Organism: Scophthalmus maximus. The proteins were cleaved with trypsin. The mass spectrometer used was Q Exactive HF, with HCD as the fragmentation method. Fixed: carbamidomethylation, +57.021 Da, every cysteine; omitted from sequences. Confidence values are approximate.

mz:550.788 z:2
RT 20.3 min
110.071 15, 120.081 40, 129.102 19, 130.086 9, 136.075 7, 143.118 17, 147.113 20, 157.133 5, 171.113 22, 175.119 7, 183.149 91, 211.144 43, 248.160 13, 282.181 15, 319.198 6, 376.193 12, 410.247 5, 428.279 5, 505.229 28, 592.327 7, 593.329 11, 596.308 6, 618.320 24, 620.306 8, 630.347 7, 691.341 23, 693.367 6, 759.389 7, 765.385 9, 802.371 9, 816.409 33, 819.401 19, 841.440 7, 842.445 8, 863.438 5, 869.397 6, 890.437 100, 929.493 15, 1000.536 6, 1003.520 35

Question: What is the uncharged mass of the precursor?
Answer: 1099.561 Da [(m/z − 1.00728) × 2].

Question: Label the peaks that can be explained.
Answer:
147.11,y_1+
248.16,y_2+
319.20,y_3+
620.31,y_5+
691.34,y_6+
819.40,y_7+
890.44,y_8+
1003.52,y_9+
211.14,b_2+
282.18,b_3+
596.31,b_6+
129.10,y_1-H2O+
130.09,y_1-NH3+
802.37,y_7-NH3+
183.15,a_2+

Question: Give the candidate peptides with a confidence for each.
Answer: PLAQADWATK
Reliability: very high

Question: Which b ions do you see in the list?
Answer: b2, b3 and b6.

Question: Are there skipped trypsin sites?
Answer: None.